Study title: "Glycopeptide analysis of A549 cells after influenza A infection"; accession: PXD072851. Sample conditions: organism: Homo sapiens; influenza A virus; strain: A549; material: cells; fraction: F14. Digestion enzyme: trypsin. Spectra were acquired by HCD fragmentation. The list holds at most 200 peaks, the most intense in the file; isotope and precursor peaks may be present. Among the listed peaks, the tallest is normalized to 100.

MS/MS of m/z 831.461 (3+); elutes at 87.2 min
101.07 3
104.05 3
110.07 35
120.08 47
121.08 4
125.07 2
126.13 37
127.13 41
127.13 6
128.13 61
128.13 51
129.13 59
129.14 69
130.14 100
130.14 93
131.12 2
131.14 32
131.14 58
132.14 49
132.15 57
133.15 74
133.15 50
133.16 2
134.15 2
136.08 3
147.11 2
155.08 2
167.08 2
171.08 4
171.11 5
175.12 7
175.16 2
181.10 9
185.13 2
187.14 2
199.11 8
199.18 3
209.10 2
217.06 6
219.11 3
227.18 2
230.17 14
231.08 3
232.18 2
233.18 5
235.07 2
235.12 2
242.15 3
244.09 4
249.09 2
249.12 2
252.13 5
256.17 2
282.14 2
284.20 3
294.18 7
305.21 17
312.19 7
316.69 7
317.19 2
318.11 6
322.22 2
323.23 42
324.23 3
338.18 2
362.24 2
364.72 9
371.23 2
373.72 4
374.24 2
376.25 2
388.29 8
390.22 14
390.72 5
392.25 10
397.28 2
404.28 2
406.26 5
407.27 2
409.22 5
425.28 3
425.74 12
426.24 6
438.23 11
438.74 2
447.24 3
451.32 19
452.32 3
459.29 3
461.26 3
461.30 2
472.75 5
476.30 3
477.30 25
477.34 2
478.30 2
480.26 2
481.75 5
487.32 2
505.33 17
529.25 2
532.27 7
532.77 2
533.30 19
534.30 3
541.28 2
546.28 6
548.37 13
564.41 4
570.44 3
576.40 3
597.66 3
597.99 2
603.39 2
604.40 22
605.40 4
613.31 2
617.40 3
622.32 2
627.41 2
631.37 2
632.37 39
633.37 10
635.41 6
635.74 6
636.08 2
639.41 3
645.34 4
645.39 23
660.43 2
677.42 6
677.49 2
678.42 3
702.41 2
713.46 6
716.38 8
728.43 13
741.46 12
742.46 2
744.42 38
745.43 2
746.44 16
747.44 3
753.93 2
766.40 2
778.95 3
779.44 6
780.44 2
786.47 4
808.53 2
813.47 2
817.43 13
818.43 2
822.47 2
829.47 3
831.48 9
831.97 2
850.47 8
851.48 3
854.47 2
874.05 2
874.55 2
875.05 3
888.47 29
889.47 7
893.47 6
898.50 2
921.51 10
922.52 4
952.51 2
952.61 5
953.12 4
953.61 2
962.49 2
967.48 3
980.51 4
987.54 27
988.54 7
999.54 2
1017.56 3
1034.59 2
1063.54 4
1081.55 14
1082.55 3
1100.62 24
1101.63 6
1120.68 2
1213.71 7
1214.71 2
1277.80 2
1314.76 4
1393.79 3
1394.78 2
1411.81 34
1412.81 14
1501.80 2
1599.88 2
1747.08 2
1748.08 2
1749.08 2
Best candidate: [+304.2071]-TAPATM[+15.9949]STPTILVATAVHAYR
Chance of being right: 0.90
Modified residues: a TMTpro tag on the N-terminus and oxidation on M6 | Chemical formula: C104[13C]7H183N27[15N]2O33S | Monoisotopic mass: 2491.3429 Da | Share of listed intensity explained: 64% | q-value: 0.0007 | From protein: FK506-binding protein 15 (FKBP15, Q5T1M5) | Protein's organism: Homo sapiens | Observed mass: 2491.361 Da
Annotated peaks: 104.05 M immonium; 110.07 H immonium; 126.13 reporter; 127.13 reporter; 127.13 reporter; 128.13 reporter; 128.13 reporter; 129.13 reporter; 129.14 reporter; 130.14 reporter; 130.14 reporter; 131.14 reporter; 131.14 reporter; 132.14 reporter; 132.15 reporter; 133.15 reporter; 133.15 reporter; 133.16 reporter; 134.15 reporter; 136.08 Y immonium; 175.12 y1; 284.20 int(LVA); 294.18 int(PTI-H2O); 305.21 whole tag; 312.19 int(PTI); 338.18 y2; 397.28 int(ILVA); 406.26 b1; 407.27 b1 13C; 409.22 y3; 425.28 int(PTIL); 459.29 b2-H2O; 477.30 b2; 478.30 b2 13C; 529.25 y4-NH3; 546.28 y4; 617.40 a4; 645.34 y5; 645.39 b4; 716.38 y6; 728.43 b5-H2O; 746.44 b5; 747.44 b5 13C; 817.43 y7; 818.43 y7 13C; 829.47 b6-CH4SO; 888.47 y8; 889.47 y8 13C; 893.47 b6; 952.51 a7; 962.49 b7-H2O; 980.51 b7; 987.54 y9; 988.54 y9 13C; 1017.56 b8-CH4SO; 1063.54 b8-H2O; 1081.55 b8; 1100.62 y10; 1101.63 y10 13C; 1213.71 y11; 1214.71 y11 13C; 1314.76 y12; 1393.79 y13-H2O; 1394.78 y13-H2O 13C; 1411.81 y13; 1412.81 y13 13C; 1599.88 y15